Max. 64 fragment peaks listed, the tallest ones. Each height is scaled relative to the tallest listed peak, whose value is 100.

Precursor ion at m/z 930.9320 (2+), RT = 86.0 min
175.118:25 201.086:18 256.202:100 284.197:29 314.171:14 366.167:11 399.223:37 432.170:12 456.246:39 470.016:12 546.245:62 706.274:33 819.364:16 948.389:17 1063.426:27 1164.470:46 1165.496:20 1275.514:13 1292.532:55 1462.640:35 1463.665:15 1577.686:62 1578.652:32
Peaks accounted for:
175.118: y1+ +R
546.245: y4+ +PC[Carbamidomethyl]N
706.274: y5+ +C[Carbamidomethyl]
819.364: y6+ +L
948.389: y7+ +E
1063.426: y8+ +D
1164.470: y9+ +T
1292.532: y10+ +Q
1462.640: y12+ +GL
1577.686: y13+ +D
284.197: b2+ +[Carbamidomethyl]-IL
399.223: b3+ +D
456.246: b4+ +G
432.170: y3-NH3+
1275.514: y10-NH3+
256.202: a2+
Proposed peptide: [Carbamidomethyl]-ILDGLQTDELC[Carbamidomethyl]PC[Carbamidomethyl]NR
Probability correct: 70%
Competing matches: something else (prob. 30%)
Measured neutral mass: 1859.849 Da

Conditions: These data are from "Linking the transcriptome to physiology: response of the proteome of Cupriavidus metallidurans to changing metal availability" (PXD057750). Taxonomy: Cupriavidus metallidurans CH34. The sample: medium: Tris-buffered mineral salt medium with sodium gluconate. Digestion protease: trypsin. Acquisition details: instrument Orbitrap Exploris 480, fragmentation HCD.